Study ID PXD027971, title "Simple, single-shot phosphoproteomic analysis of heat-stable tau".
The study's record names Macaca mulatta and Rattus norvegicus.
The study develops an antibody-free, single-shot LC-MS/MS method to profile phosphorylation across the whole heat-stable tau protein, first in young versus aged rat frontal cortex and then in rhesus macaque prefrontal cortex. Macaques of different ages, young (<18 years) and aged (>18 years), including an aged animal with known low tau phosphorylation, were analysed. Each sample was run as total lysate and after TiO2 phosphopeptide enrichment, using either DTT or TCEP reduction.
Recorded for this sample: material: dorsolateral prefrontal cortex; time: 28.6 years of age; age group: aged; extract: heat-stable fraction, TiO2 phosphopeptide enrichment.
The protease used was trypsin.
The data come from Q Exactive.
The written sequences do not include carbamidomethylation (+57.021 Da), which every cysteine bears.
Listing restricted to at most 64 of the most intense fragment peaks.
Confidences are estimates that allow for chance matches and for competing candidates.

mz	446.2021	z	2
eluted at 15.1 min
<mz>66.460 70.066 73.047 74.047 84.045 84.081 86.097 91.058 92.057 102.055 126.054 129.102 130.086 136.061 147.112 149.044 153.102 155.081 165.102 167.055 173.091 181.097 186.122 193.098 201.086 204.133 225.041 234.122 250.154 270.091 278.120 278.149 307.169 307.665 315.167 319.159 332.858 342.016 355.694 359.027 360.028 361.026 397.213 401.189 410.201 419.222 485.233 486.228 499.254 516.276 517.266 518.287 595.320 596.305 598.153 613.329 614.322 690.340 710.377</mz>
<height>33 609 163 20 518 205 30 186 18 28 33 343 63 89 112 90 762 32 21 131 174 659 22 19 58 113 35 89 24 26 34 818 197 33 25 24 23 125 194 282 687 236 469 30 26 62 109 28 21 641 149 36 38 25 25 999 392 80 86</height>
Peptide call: T(ph)PPPSQGK
P(correct): 99%
Modified residues: phosphorylation on T1
Chemical formula: C35H59N10O15P
Calculated mass: 890.3899 Da
Bond coverage: 6 of 7
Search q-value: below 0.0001
Order not fixed by the main ion series: S5-Q6
Assignments:
70.066,immonium P
84.045,immonium Q-17
84.081,immonium K-17
129.102,y1-18
130.086,y1-17
147.112,y1
181.097,b2-98
186.122,y2-18
204.133,y2
278.149,b3-98
307.169,y6^2+
315.167,y3-17
355.694,y7^2+
397.213,p-98^2+
410.201,internal-PPSQ
419.222,y4
499.254,y5-17
516.276,y5
595.320,y6-18
596.305,y6-17
613.329,y6
710.377,y7